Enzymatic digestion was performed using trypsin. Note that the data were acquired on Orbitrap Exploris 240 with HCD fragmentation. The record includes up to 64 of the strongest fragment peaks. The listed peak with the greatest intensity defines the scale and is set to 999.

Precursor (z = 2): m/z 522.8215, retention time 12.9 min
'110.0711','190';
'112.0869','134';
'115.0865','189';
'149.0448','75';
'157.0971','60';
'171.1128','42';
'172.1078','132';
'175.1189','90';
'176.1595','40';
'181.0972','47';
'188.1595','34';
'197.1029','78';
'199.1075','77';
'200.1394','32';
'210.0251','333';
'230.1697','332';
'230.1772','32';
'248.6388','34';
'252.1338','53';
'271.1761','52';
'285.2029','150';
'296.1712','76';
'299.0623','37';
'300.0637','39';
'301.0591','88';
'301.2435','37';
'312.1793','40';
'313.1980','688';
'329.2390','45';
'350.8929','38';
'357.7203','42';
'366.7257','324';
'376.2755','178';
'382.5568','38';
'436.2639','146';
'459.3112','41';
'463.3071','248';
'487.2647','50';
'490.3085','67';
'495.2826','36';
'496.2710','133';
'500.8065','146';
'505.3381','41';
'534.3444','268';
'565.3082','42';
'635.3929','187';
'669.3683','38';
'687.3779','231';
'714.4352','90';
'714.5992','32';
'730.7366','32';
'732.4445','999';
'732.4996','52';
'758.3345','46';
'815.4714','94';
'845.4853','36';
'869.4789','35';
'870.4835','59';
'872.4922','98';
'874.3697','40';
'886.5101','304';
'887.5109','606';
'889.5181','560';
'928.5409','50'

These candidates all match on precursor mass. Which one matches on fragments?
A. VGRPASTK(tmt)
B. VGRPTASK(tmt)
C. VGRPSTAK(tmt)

VGRPTASK(tmt), option B. Looking at matched b and y ions, we get 7 for A, 9 for B and 7 for C.

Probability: 99%
Peak identities:
y5: 732.4445
b3: 313.1980
cleaved tag: 230.1697
y5++: 366.7257
y3: 534.3444
y2: 463.3071
y4: 635.3929
y1: 376.2755
a3: 285.2029
y6-NH3++: 436.2639
R-NH3 immonium: 112.0869
y5-H2O: 714.4352
internal PT: 199.1075
b3-NH3: 296.1712
b2: 157.0971
y7-NH3: 928.5409
internal PT-H2O: 181.0972
b6-NH3: 565.3082
internal PT-CO: 171.1128
y5-H2O++: 357.7203
b7: 669.3683